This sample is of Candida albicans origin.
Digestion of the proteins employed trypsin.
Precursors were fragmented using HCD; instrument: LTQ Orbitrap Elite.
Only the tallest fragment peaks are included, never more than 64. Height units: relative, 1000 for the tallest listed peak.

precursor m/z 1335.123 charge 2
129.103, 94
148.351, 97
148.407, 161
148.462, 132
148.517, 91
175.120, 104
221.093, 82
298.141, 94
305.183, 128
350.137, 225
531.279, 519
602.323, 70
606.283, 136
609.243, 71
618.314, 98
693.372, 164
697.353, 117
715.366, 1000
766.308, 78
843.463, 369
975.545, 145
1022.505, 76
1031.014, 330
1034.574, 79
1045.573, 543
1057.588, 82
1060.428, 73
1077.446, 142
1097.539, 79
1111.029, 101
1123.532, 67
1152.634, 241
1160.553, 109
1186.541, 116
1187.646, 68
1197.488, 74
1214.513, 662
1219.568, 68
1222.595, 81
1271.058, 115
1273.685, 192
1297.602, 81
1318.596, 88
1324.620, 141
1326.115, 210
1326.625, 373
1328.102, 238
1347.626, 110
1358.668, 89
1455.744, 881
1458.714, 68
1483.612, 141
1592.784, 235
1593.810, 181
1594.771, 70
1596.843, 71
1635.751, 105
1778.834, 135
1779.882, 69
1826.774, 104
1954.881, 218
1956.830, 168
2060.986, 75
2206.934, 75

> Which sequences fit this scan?
* YGEVC(+57.02)PANWHPGDETIKPSPEASK (99%)

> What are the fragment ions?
{"715.366": "y7", "1455.744": "y14", "1214.513": "b10", "531.279": "y5", "1326.625": "precursor-NH3^2", "843.463": "y8", "1031.014": "y19^2", "1592.784": "y15", "350.137": "b3", "1954.881": "b17", "1326.115": "precursor-H2O^2", "1077.446": "b9", "1483.612": "b13", "606.283": "int(PANWH)", "305.183": "y3", "697.353": "y7-H2O", "1160.553": "y21^2", "1826.774": "b16", "1111.029": "y20^2", "618.314": "y6", "298.141": "int(PEA)", "129.103": "y1-H2O", "1358.668": "y13", "1057.588": "y10", "221.093": "b2", "1022.505": "y19-NH3^2", "2060.986": "y19", "1197.488": "b10-NH3", "1060.428": "b9-NH3", "609.243": "b5"}

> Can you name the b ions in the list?
b2, b3, b5, b9, b10, b13, b16 and b17.

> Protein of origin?
Peroxiredoxin TSA1-B (TSA1B, P0CU34), residues 165 to 188.

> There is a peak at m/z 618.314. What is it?
m/z 618.314: y6, the last 6 residues (SPEASK), charge 1+.

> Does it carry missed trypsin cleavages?
None were missed.